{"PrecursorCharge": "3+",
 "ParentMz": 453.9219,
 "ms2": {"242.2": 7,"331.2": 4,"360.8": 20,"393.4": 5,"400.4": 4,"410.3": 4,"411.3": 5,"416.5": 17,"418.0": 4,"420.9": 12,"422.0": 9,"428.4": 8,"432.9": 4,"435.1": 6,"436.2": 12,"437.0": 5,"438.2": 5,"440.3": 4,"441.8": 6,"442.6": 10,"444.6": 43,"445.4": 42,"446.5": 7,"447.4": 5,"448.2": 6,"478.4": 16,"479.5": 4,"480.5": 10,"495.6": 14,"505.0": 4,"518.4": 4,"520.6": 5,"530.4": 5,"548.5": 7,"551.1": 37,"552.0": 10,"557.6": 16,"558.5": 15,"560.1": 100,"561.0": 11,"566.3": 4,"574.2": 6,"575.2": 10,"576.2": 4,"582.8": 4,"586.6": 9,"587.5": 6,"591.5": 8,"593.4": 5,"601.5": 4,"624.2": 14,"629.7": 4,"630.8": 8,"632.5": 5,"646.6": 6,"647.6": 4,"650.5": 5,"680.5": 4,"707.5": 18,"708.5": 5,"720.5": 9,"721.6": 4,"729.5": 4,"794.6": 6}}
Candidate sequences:
* LKEFIQAHFAR [99%]
Modified residues: none
Elemental formula: C64H98N18O15
Monoisotopic mass: 1358.7459 Da
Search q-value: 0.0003
Measured neutral mass: 1358.744 Da
Residues the ladder does not order: Q6-A7, F9-R11
Peaks accounted for:
  393.4 y3
  530.4 y4
  729.5 y6
  495.6 y8^2
  560.1 y9^2
  624.2 y10^2
  242.2 b2
  518.4 b4

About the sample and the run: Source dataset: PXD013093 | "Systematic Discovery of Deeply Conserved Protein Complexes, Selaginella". The sample derives from Selaginella moellendorffii. Digestion: trypsin. MS used: Orbitrap Fusion Lumos. Low-resolution MS/MS; allow 0.5 m/z on fragment masses.